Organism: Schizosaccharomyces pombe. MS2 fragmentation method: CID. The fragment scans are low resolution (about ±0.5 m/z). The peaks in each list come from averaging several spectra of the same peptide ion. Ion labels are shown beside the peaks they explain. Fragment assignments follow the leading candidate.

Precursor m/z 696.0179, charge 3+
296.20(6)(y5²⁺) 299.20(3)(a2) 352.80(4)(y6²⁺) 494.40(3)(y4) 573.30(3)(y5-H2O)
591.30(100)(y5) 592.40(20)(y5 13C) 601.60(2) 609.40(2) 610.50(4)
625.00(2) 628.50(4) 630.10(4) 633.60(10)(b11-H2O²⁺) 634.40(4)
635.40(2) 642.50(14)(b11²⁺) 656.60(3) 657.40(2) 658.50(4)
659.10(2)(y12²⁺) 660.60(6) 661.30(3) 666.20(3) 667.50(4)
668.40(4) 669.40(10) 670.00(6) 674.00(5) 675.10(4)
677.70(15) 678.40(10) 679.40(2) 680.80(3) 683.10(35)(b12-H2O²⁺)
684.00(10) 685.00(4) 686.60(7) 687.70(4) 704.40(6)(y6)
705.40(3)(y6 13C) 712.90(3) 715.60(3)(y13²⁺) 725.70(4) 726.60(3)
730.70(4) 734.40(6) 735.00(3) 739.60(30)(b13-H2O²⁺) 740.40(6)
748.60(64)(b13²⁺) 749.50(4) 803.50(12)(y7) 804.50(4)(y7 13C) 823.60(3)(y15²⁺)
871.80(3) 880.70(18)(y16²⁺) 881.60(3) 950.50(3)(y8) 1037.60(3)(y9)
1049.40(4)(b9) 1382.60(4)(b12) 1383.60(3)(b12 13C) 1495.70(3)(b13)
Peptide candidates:
1) YYNSEIHAASFVLPTFAR (prob. 99%)
Formula: C98H140N24O27
Theoretical neutral mass: 2085.0320 Da
Backbone bonds with an ion: 10 of 17
Organism: Schizosaccharomyces pombe